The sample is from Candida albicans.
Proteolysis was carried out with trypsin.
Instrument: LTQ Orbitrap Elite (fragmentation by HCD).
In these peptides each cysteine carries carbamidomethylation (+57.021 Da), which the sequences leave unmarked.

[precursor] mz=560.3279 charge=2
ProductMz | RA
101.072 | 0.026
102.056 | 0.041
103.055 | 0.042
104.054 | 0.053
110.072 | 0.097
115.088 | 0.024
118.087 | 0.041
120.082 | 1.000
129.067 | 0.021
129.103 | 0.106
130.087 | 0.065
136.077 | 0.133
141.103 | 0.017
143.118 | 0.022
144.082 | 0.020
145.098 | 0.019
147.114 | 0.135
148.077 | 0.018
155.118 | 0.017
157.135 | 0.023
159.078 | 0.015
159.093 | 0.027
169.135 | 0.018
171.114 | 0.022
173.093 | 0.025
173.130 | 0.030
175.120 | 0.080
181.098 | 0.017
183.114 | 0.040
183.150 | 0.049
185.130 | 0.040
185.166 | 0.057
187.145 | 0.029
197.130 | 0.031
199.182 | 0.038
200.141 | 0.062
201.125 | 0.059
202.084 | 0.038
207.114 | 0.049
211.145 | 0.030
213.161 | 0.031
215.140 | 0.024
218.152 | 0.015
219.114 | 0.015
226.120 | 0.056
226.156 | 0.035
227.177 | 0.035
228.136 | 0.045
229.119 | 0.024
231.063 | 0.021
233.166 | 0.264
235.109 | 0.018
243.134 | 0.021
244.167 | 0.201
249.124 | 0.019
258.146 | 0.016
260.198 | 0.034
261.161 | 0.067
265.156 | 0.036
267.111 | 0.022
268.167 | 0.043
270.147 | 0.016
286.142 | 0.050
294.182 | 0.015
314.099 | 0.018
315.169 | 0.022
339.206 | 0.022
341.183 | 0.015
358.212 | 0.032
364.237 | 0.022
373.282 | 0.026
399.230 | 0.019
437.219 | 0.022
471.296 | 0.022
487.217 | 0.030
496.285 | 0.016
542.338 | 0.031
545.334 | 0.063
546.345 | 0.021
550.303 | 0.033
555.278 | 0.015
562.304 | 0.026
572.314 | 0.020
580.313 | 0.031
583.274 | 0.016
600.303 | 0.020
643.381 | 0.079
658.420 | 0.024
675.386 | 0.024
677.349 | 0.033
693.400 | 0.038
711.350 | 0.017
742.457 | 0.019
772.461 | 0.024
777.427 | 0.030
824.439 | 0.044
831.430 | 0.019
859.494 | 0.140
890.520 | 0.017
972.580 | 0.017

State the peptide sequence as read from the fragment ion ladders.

For precursor m/z 560.3279 and charge 2+: neutral mass 1118.641 Da.

y ladder, starting at 19.018 for water plus a proton, read from the C-terminus:
y1 147.114: +128.096 = K
y2 260.198: +113.084 = L/I
y3 373.282: +113.084 = L/I
y5 545.334: +172.052 = perhaps D + G (order unknown)
y6 658.420: +113.086 = L/I
y7 772.461: +114.041 = N
y8 859.494: +87.033 = S
y9 972.580: +113.086 = L/I
Whole peptide (MH+) minus the last y ion: 147.07 = F

These singly charged ions give only part of the sequence: FLSNL{172.052}LLK. L stands for leucine or isoleucine, which have the same mass.

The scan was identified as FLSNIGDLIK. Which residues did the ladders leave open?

GD weighs 172.048, for the gap of 172.052.
Whole peptide: calculated 1118.634 Da, measured 1118.641.

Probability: 99%
Peak labels:
120.082 → immonium F
233.166 → a(2)
859.494 → y(8)
147.114 → y(1)
129.103 → y(1)-H2O
261.161 → b(2)
130.087 → y(1)-NH3
545.334 → y(5)
286.142 → internal IGD
260.198 → y(2)
373.282 → y(3)
658.420 → y(6)
772.461 → y(7)
315.169 → internal LSN
972.580 → y(9)
Apparently also in the isolation window: LLHESLMLVTALNPK (3+), giving b(2) 227.177, y(2) 244.167, y(3) 358.212, b(3) 364.237, y(4) 471.296, b(5) 580.313, y(6) 643.381, b(6) 693.400, b(7) 824.439